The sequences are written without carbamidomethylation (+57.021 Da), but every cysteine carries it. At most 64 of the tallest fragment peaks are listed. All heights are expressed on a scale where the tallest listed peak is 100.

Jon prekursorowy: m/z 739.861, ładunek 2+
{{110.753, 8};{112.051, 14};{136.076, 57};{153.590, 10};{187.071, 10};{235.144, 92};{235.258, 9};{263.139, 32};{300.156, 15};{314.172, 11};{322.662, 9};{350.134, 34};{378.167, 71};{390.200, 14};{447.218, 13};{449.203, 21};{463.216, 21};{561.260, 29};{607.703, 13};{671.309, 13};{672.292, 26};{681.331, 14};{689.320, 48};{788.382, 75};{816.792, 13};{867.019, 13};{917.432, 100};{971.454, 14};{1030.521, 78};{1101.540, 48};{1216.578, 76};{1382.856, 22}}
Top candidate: VYDALEVQNGNEK (prob. 0.99)
Calculated mass: 1477.7049 Da | Explained intensity: 88% | Order taken from the database: V1-Y2, N11-K13
Ion assignments:
{{110.753, 8} <unknown>;{112.051, 14} <unknown>;{136.076, 57} <immonium Y>;{153.590, 10} <unknown>;{187.071, 10} <int. DA>;{235.144, 92} <a2>;{235.258, 9} <unknown>;{263.139, 32} <b2>;{300.156, 15} <int. DAL>;{314.172, 11} <int. ALE>;{322.662, 9} <unknown>;{350.134, 34} <int. YDA>;{378.167, 71} <b3>;{390.200, 14} <y3>;{447.218, 13} <y4>;{449.203, 21} <b4>;{463.216, 21} <int. YDAL>;{561.260, 29} <y5>;{607.703, 13} <unknown>;{671.309, 13} <y6-H2O>;{672.292, 26} <y6-NH3>;{681.331, 14} <y12-H2O++>;{689.320, 48} <y6>;{788.382, 75} <y7>;{816.792, 13} <unknown>;{867.019, 13} <unknown>;{917.432, 100} <y8>;{971.454, 14} <unknown>;{1030.521, 78} <y9>;{1101.540, 48} <y10>;{1216.578, 76} <y11>;{1382.856, 22} <unknown>}

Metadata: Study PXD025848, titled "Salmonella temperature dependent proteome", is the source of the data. Sample: Salmonella enterica subsp. enterica serovar Typhimurium str. 14028S. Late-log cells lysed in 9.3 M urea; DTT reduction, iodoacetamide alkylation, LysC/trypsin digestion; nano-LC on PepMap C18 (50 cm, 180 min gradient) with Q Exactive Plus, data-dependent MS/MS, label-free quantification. Proteins were subjected to digestion with trypsin.